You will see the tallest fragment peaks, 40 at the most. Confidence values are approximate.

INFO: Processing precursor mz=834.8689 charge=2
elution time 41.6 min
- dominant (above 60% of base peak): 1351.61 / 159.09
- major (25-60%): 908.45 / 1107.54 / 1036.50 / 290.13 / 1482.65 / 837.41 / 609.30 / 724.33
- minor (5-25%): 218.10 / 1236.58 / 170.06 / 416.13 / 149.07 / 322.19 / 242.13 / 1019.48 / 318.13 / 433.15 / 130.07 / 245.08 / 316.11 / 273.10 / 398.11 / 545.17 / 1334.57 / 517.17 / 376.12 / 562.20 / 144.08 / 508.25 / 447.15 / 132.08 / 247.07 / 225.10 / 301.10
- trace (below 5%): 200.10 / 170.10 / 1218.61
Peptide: WMDEAQALDTADRF
Confidence in the match: secure, 99%
Modifications: none
Theoretical neutral mass: 1667.7250 Da
Error: -1.0 ppm
Bond coverage: 11 of 13
Neutral mass: 1667.723 Da
Residues the ladder does not order: A11-D12, R13-F14
Matched peaks: 159.09 imm. W, 200.10 internal AQ, 245.08 internal DE, 247.07 internal MD, 290.13 a2, 316.11 internal DEA, 318.13 b2, 322.19 y2, 376.12 internal MDE, 433.15 b3, 447.15 internal MDEA, 508.25 y4, 562.20 b4, 609.30 y5, 724.33 y6, 837.41 y7, 908.45 y8, 1019.48 y9-NH3, 1036.50 y9, 1107.54 y10, 1236.58 y11, 1351.61 y12, 1482.65 y13

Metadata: The sample under study is from Homo sapiens. Sample details: strain: HEK293T; material: cells, anti-FLAG immunoprecipitate (DVL3 gel band); genotype: FLAG-DVL3 overexpression; treatment: PLK1 co-expression; extract: unenriched digest. Digestion of the proteins employed trypsin. MS2 spectra: HCD, acquired on LTQ Orbitrap Elite.